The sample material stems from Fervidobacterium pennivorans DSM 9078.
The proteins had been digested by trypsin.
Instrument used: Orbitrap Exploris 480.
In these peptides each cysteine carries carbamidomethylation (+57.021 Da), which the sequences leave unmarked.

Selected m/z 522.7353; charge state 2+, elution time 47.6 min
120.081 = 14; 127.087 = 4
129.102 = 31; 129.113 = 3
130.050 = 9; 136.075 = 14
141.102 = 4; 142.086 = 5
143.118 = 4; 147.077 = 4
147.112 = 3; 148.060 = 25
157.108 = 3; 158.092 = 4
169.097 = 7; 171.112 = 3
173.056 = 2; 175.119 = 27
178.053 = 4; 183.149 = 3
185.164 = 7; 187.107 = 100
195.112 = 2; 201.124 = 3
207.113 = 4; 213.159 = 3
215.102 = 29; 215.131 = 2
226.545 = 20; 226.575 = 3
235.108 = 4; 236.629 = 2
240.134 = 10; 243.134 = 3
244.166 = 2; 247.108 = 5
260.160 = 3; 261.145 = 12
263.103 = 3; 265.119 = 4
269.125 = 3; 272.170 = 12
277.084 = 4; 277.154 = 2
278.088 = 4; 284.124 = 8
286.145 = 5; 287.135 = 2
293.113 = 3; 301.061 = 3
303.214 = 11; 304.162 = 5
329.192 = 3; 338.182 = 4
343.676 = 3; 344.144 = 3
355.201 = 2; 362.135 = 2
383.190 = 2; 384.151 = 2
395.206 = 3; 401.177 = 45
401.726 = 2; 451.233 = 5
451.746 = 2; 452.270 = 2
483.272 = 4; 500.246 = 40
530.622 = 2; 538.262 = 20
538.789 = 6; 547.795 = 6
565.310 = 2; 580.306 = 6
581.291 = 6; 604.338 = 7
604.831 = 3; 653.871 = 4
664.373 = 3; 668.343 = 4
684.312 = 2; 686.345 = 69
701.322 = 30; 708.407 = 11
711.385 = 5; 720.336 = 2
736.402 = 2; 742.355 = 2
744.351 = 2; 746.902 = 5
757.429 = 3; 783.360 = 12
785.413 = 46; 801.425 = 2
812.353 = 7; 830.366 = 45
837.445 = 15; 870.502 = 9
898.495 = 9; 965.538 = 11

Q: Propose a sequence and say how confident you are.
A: DVEYSFER, 0.99

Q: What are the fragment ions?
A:
- immonium F, 120.08
- immonium R, 129.11
- immonium Y, 136.08
- y1-H2O, 157.11
- y1-NH3, 158.09
- y1, 175.12
- a2, 187.11
- b2, 215.10
- y2-NH3, 287.14
- y2, 304.16
- b3, 344.14
- y3, 451.23
- y4, 538.26
- y5, 701.32
- y6-H2O, 812.35
- y6, 830.37

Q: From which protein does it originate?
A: ABC-type dipeptide transport system, periplasmic component (Ferpe_2007, H9UEW1), residues 112 to 119; it is shared, with other genes numbering 1.

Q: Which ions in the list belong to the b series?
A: b2 and b3.

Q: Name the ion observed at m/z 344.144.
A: The signal at m/z 344.144 corresponds to b3, namely the first 3 residues (DVE), charge 1+.

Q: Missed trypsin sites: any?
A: Count: 0.